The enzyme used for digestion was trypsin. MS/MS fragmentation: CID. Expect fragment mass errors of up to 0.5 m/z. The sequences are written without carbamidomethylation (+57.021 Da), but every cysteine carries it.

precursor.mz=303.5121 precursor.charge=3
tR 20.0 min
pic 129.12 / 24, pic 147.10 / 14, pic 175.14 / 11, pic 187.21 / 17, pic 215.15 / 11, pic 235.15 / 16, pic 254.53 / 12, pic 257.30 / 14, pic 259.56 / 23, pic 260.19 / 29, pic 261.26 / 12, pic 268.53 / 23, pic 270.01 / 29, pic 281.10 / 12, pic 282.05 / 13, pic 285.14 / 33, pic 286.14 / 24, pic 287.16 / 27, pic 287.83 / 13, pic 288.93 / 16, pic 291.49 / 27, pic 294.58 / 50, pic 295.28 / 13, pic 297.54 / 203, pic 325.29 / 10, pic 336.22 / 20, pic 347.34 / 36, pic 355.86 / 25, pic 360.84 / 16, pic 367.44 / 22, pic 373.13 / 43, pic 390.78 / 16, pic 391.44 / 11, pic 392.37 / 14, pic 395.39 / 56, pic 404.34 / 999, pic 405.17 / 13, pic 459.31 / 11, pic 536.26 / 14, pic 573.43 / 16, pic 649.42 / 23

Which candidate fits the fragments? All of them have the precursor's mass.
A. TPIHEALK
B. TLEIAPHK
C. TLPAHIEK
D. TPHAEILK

D - TPHAEILK.

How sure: firm
Ion assignments: y5++ at 287.16; y6++ at 355.86; y7++ at 404.34; b3 at 336.22; b6 at 649.42; y1-H2O at 129.12; y7-H2O++ at 395.39; parent-H2O+++ at 297.54